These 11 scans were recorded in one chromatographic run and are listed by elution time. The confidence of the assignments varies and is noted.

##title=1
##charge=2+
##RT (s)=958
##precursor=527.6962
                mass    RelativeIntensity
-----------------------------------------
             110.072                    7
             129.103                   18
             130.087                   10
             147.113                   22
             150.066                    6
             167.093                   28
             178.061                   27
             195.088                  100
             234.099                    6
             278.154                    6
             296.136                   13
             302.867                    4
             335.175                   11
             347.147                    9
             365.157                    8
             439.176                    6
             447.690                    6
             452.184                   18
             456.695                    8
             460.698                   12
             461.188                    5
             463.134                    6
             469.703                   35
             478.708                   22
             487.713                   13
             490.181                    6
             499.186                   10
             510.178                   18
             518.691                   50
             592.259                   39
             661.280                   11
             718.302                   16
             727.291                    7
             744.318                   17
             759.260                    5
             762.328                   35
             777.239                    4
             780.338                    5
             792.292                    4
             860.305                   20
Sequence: GHTS[Phospho]PC[Carbamidomethyl]GMK
Match confidence: 99%
Assigned peaks: 147.113 -> y1 | 278.154 -> y2 | 335.175 -> y3 | 592.259 -> y5 | 759.260 -> y6 | 860.305 -> y7 | 499.186 -> y8++ | 195.088 -> b2 | 296.136 -> b3 | 463.134 -> b4 | 777.239 -> b7 | 129.103 -> y1-H2O | 130.087 -> y1-NH3 | 661.280 -> y6-H3PO4 | 762.328 -> y7-H3PO4 | 490.181 -> y8-H2O++ | 365.157 -> b4-H3PO4 | 167.093 -> a2 | 478.708 -> precursor-H3PO4++ | 518.691 -> precursor-H2O++ | 110.072 -> H immonium

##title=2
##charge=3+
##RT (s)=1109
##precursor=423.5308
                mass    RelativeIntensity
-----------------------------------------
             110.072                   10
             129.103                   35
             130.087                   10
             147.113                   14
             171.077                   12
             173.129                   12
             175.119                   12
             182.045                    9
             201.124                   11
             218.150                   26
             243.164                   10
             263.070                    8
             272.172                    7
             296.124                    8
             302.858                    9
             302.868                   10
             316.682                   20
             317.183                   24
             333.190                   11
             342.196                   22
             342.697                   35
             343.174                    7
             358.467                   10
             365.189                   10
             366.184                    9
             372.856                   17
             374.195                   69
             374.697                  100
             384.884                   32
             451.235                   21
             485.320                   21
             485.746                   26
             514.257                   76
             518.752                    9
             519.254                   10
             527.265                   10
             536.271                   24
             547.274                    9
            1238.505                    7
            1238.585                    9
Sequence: VTS[Phospho]PEKAEEAK
Match confidence: 99%
Assigned peaks: 147.113 -> y1 | 218.150 -> y2 | 547.274 -> y5 | 451.235 -> y8++ | 201.124 -> b2 | 129.103 -> y1-H2O | 130.087 -> y1-NH3 | 485.746 -> y9-H3PO4++ | 536.271 -> y10-H3PO4++ | 173.129 -> a2

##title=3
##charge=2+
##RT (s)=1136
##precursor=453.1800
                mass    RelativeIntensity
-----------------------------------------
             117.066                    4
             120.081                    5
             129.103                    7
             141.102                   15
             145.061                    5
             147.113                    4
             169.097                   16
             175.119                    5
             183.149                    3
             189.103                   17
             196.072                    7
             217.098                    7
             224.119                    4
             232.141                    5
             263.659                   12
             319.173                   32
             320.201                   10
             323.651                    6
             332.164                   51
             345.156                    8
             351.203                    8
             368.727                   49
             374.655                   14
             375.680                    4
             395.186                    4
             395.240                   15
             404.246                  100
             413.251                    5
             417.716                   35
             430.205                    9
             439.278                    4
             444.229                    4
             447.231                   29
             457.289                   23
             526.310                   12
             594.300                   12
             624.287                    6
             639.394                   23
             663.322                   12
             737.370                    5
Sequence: GSS[Phospho]FQSGR
Match confidence: 99%
Assigned peaks: 175.119 -> y1 | 232.141 -> y2 | 319.173 -> y3 | 447.231 -> y4 | 224.119 -> y4++ | 594.300 -> y5 | 145.061 -> b2 | 430.205 -> y4-NH3 | 663.322 -> y6-H3PO4 | 332.164 -> y6-H3PO4++ | 375.680 -> y7-H3PO4++ | 117.066 -> a2 | 120.081 -> F immonium

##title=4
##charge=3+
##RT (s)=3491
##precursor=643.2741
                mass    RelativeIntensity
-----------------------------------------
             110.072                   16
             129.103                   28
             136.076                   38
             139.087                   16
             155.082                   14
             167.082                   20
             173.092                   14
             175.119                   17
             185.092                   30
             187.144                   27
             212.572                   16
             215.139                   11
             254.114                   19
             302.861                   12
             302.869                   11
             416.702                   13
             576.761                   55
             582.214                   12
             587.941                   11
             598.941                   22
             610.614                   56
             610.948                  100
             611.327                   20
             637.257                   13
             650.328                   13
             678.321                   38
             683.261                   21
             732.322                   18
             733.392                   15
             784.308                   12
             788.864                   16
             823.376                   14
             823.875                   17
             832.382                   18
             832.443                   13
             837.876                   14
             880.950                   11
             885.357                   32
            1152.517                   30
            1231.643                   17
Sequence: SPS[Phospho]LSSHPGLTTTC[Carbamidomethyl]C[Carbamidomethyl]SR
Match confidence: 55%
Alternatives: S[Phospho]PSLSSHPGLTTTC[Carbamidomethyl]C[Carbamidomethyl]SR (prob. 45%)
Assigned peaks for the leading candidate: 175.119 -> y1 | 582.214 -> y4 | 683.261 -> y5 | 784.308 -> y6 | 885.357 -> y7 | 1152.517 -> y10 | 576.761 -> y10++ | 732.322 -> y13++ | 788.864 -> y14++ | 185.092 -> b2 | 823.376 -> y15-H3PO4++ | 167.082 -> b2-H2O | 254.114 -> b3-H3PO4 | 678.321 -> b7-H3PO4 | 416.702 -> b9-H3PO4++ | 610.614 -> precursor-H3PO4+++ | 155.082 -> internal PG | 187.144 -> internal LT-CO | 215.139 -> internal LT | 110.072 -> H immonium | 610.948 -> precursor-H3PO4+++ isotope | 823.875 -> y15-H3PO4++ isotope

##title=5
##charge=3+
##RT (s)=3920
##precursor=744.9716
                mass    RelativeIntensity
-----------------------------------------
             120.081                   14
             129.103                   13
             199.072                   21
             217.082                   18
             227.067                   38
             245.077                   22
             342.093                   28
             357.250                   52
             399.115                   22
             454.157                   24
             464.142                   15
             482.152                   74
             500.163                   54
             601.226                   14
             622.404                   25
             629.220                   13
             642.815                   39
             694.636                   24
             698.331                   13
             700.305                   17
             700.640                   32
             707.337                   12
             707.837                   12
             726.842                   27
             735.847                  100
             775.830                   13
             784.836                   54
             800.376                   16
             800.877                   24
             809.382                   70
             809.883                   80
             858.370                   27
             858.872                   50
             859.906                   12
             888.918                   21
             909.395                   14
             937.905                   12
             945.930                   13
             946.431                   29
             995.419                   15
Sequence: EDDGTFGEYS[Phospho]DAEDHKPLK
Match confidence: 90%
Assigned peaks: 357.250 -> y3 | 622.404 -> y5 | 784.836 -> y13++ | 858.370 -> y14++ | 245.077 -> b2 | 129.103 -> y1-H2O | 642.815 -> y11-H3PO4++ | 707.337 -> y12-H3PO4++ | 735.847 -> y13-H3PO4++ | 775.830 -> y13-H2O++ | 809.382 -> y14-H3PO4++ | 859.906 -> y15-H3PO4++ | 945.930 -> y17-H3PO4++ | 227.067 -> b2-H2O | 342.093 -> b3-H2O | 399.115 -> b4-H2O | 500.163 -> b5-H2O | 217.082 -> a2 | 120.081 -> F immonium | 707.837 -> y12-H3PO4++ isotope | 809.883 -> y14-H3PO4++ isotope | 858.872 -> y14++ isotope

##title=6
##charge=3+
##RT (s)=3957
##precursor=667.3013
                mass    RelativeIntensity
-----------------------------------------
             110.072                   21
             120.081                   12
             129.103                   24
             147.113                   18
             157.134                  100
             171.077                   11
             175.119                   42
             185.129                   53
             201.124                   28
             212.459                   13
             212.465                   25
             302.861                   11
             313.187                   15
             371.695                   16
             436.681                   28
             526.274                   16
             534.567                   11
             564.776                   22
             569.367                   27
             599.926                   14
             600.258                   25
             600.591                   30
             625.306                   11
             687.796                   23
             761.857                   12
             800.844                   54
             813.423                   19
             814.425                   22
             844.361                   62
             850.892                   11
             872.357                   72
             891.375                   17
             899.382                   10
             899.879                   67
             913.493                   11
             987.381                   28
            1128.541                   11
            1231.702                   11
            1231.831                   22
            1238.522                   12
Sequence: ALQSPEHHIDPIY[Phospho]EDR
Match confidence: 90%
Assigned peaks: 175.119 -> y1 | 872.357 -> y6 | 436.681 -> y6++ | 987.381 -> y7 | 687.796 -> y10++ | 800.844 -> y12++ | 844.361 -> y13++ | 185.129 -> b2 | 313.187 -> b3 | 1128.541 -> b10 | 564.776 -> b10++ | 899.382 -> y14-H2O++ | 899.879 -> y14-NH3++ | 157.134 -> a2 | 110.072 -> H immonium

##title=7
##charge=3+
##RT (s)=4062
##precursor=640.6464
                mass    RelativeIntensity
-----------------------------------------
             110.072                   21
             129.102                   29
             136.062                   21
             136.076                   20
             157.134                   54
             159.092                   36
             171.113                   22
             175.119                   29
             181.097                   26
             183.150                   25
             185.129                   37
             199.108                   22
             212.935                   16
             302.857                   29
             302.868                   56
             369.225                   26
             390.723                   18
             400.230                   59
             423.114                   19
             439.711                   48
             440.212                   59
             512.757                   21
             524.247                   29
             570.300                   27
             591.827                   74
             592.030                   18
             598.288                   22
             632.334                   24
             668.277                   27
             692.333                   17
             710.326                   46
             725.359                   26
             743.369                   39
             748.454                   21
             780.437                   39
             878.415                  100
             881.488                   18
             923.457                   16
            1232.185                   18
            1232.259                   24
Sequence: LAGGQTSQPTTPLTS[Phospho]PQR
Match confidence: 75%
Alternatives: LAGGQTSQPTTPLT[Phospho]SPQR (prob. 10%)
Assigned peaks for the leading candidate: 175.119 -> y1 | 400.230 -> y3 | 668.277 -> y5 | 878.415 -> y7 | 439.711 -> y7++ | 185.129 -> b2 | 743.369 -> b8 | 570.300 -> y5-H3PO4 | 780.437 -> y7-H3PO4 | 390.723 -> y7-H3PO4++ | 881.488 -> y8-H3PO4 | 598.288 -> b7-NH3 | 725.359 -> b8-H2O | 923.457 -> b10-H2O | 157.134 -> a2 | 171.113 -> internal PT-CO | 181.097 -> internal PT-H2O | 199.108 -> internal PT

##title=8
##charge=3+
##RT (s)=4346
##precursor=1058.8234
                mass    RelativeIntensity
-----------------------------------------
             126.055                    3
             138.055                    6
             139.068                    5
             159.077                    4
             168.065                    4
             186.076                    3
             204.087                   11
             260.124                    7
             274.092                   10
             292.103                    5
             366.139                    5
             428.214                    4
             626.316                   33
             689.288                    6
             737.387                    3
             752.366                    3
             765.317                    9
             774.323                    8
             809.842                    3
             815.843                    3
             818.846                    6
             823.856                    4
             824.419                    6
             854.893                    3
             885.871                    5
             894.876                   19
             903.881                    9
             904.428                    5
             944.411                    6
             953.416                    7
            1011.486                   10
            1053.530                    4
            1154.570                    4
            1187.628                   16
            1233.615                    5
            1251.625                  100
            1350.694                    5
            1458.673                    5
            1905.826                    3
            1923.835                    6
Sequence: SATPATDGRAT[Phospho]PATEESTVPTTQSSAM[Oxidation]LATK
Match confidence: 65%
Alternatives: SATPAT[Phospho]DGRATPATEESTVPTTQSSAM[Oxidation]LATK (prob. 10%); SATPATDGRATPAT[Phospho]EESTVPTTQSSAM[Oxidation]LATK (prob. 10%)
Assigned peaks for the leading candidate: 737.387 -> y7 | 824.419 -> y8 | 1053.530 -> y10 | 1154.570 -> y11 | 1251.625 -> y12 | 626.316 -> y12++ | 1350.694 -> y13 | 159.077 -> b2 | 260.124 -> b3 | 428.214 -> b5 | 818.846 -> b16++ | 1923.835 -> b19 | 1187.628 -> y12-CH4SO | 1233.615 -> y12-H2O | 1011.486 -> b11-H3PO4 | 809.842 -> b16-H2O++ | 903.881 -> b18-H2O++ | 1905.826 -> b19-H2O | 953.416 -> b19-H2O++

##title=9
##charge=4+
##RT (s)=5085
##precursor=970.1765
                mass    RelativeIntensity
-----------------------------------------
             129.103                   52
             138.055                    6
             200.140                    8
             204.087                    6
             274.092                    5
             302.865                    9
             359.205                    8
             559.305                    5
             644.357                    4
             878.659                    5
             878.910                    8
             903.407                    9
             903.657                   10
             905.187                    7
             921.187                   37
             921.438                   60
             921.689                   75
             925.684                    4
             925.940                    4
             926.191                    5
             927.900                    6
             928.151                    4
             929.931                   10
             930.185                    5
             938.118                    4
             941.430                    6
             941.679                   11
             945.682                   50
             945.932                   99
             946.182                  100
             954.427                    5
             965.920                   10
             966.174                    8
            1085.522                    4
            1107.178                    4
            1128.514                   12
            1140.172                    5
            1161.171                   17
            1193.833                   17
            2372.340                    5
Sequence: VAKPDLVHQEAVDKEESYESSGEHES[Phospho]LTM[Oxidation]ES[Phospho]LK
Match confidence: 10%
Alternatives: VAKPDLVHQEAVDKEES[Phospho]YESSGEHESLTM[Oxidation]ES[Phospho]LK (prob. 5%); VAKPDLVHQEAVDKEESYES[Phospho]SGEHESLTM[Oxidation]ES[Phospho]LK (prob. 5%); VAKPDLVHQEAVDKEESYESS[Phospho]GEHESLTM[Oxidation]ES[Phospho]LK (prob. 5%)
Assigned peaks for the leading candidate: 1193.833 -> y30+++ | 559.305 -> b10++ | 644.357 -> b12++ | 129.103 -> y1-H2O | 945.682 -> precursor-H3PO4++++ | 965.920 -> precursor-NH3++++ | 945.932 -> precursor-H3PO4++++ isotope | 946.182 -> precursor-H3PO4++++ 2nd isotope | 966.174 -> precursor-NH3++++ isotope

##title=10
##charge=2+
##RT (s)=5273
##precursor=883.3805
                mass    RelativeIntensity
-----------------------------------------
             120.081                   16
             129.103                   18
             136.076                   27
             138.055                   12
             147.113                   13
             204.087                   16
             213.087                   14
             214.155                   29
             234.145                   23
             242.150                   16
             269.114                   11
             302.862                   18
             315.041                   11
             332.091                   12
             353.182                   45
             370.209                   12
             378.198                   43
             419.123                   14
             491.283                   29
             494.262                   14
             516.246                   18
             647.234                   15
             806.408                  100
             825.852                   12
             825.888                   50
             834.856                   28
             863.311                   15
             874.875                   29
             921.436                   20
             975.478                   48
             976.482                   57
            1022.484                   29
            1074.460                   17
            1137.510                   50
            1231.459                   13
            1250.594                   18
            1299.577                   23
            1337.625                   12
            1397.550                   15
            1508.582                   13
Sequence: QLQYC[Carbamidomethyl]PSVES[Phospho]PYSK
Match confidence: 85%
Alternatives: QLQYC[Carbamidomethyl]PS[Phospho]VESPYSK (prob. 5%)
Assigned peaks for the leading candidate: 147.113 -> y1 | 234.145 -> y2 | 494.262 -> y4 | 242.150 -> b2 | 370.209 -> b3 | 129.103 -> y1-H2O | 975.478 -> y9-H3PO4 | 353.182 -> b3-NH3 | 516.246 -> b4-NH3 | 214.155 -> a2 | 136.076 -> Y immonium | 976.482 -> y9-H3PO4 isotope

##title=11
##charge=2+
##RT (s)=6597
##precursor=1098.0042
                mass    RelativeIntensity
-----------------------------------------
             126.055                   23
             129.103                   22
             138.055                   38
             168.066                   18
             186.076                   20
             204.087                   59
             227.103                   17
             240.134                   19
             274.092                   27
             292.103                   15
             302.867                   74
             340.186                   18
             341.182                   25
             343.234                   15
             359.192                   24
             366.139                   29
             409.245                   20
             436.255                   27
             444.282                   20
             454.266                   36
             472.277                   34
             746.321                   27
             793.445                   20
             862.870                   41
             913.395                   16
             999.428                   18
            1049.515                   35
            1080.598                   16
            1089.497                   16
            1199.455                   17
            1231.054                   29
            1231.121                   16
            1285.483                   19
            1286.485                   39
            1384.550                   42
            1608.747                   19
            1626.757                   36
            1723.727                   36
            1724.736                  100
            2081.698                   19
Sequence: LGSLTPEIVSTPSS[Phospho]PEEEDK
Match confidence: 50%
Alternatives: LGSLTPEIVSTPS[Phospho]SPEEEDK (prob. 25%); LGSLTPEIVST[Phospho]PSSPEEEDK (prob. 5%); LGSLTPEIVS[Phospho]TPSSPEEEDK (prob. 5%)
Assigned peaks for the leading candidate: 746.321 -> y6 | 1285.483 -> y11 | 1384.550 -> y12 | 1723.727 -> y15 | 472.277 -> b5 | 129.103 -> y1-H2O | 999.428 -> y9-H3PO4 | 240.134 -> b3-H2O | 454.266 -> b5-H2O | 793.445 -> b8-H2O | 1080.598 -> b11-H2O | 444.282 -> a5 | 1089.497 -> precursor-NH3++ | 340.186 -> internal PEI | 359.192 -> internal GSLT

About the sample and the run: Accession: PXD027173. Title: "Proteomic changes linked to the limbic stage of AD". Sample species: Homo sapiens. The sample: material: brain tissue, entorhinal cortex; clinical group: Alzheimer's disease (Braak stage III-IV); extract: Fe(III)-IMAC phosphopeptide enrichment. Digestion: trypsin. The fragmentation method was HCD, and the measurements were made on Q Exactive HF.